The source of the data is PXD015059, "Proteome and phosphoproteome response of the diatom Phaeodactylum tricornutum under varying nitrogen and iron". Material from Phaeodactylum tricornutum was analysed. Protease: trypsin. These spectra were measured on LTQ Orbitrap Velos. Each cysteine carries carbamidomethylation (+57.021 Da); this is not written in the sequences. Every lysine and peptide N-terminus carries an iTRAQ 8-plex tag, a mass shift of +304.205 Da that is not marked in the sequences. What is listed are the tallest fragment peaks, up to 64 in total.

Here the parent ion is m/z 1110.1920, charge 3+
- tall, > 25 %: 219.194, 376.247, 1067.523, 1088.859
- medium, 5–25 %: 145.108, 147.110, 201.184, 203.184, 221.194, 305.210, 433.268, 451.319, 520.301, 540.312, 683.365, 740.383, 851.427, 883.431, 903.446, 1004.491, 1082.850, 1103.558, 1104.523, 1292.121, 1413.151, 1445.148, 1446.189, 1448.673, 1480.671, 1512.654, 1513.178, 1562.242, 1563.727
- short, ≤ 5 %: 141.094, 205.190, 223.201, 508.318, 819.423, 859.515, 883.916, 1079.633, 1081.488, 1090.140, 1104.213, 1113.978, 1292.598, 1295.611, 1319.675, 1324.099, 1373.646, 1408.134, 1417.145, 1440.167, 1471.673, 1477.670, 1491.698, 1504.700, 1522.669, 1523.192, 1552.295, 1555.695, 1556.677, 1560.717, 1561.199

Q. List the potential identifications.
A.
1. AGSYGYTVSEEDM[+15.9949]FNYDRPM[+15.9949]VEK: near certain

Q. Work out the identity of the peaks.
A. 451.319 y1, 1079.633 y6, 540.312 y6++, 883.431 y11++, 376.247 b1, 433.268 b2, 520.301 b3, 683.365 b4, 740.383 b5, 903.446 b6, 1004.491 b7, 1103.558 b8, 1448.673 b11, 1563.727 b12, 859.515 y5-CH4SO, 851.427 y11-CH4SO++, 1088.859 precursor-CH4SO+++, 1104.523 precursor-NH3+++, 305.210 whole tag

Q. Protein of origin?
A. Pyruvate kinase (PK1, Q2TSX0), residues 579 to 601; it is shared, with other genes numbering 2.

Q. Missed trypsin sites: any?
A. Zero.

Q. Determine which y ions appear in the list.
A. y1, y6 and y11.

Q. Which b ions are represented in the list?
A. b1, b2, b3, b4, b5, b6, b7, b8, b11 and b12.